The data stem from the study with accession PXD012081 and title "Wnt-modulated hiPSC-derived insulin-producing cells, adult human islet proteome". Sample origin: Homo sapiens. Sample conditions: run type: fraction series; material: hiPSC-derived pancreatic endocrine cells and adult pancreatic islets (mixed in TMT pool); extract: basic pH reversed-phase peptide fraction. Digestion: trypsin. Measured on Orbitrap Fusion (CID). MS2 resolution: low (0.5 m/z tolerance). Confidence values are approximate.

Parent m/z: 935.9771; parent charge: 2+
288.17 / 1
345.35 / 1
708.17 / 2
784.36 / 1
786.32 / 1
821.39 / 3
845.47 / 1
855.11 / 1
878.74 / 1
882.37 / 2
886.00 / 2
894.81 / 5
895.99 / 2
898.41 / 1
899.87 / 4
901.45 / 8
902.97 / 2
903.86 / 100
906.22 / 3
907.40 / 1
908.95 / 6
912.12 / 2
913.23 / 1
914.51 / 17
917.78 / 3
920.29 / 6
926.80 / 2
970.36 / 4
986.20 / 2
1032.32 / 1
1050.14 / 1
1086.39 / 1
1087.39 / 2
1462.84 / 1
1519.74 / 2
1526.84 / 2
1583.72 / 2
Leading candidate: [+229.1629]-DYSLIM[+15.9949]QTLQEER (45%); else [+229.1629]-DGAPSPMMPNEARLR (25%)
Observed mass: 1869.940 Da
Ions assigned (top candidate):
- y7+, 903.86
- b5+, 821.39
- precursor-H2O++, 926.80